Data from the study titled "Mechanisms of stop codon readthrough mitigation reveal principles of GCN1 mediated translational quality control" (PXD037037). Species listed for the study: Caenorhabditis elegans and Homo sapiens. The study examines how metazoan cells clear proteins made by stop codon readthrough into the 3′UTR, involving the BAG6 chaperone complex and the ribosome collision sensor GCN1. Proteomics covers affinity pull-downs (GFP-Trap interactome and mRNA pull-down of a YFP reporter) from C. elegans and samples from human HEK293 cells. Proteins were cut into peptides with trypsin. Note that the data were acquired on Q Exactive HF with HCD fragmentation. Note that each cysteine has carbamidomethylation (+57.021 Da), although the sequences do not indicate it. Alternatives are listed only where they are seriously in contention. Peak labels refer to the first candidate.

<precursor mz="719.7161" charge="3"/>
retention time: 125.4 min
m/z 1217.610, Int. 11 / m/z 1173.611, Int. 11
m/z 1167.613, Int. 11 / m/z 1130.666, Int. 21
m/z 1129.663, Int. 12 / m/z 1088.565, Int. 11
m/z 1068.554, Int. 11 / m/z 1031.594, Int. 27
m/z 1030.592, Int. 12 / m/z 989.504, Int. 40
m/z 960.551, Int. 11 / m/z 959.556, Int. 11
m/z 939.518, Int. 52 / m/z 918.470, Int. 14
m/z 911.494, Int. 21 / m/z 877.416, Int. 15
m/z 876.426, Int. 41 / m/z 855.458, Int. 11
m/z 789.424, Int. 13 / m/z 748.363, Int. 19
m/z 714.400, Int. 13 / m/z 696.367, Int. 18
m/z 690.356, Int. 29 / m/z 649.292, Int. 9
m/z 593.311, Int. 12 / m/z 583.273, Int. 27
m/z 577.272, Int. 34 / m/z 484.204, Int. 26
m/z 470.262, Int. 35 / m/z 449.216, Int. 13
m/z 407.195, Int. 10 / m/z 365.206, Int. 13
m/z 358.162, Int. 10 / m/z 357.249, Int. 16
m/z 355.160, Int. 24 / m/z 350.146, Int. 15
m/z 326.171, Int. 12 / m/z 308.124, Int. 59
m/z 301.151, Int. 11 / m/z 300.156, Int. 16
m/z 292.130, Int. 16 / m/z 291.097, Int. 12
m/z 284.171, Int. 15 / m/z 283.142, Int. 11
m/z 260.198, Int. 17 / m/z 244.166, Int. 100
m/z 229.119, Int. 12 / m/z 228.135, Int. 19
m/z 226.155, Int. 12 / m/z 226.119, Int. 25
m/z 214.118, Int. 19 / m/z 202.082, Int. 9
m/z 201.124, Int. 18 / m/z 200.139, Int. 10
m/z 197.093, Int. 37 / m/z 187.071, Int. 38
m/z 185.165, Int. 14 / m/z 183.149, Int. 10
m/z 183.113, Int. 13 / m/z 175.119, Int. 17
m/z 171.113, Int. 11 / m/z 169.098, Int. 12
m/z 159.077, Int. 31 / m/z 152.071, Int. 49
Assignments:
ion	m/z
y2+	284.171
y8+	911.494
y10+	1173.611
b2+	214.118
b3+	301.151
b2-NH3+	197.093
b3-H2O+	283.142
Putative peptide: VNSLTNQVQYVSQVVDVHK, very likely
Modifications: none
Formula: C94H153N27O31
Calculated mass: 2156.1226 Da
Precursor error: +1.8 ppm
Share of listed intensity explained: 10%
Backbone bonds with an ion: 5 of 18
Protein's organism: Caenorhabditis elegans
Neutral mass: 2156.126 Da
Order not fixed by the main ion series: V1-N2, L4-Q9, Y10-V11, S12-V17, H18-K19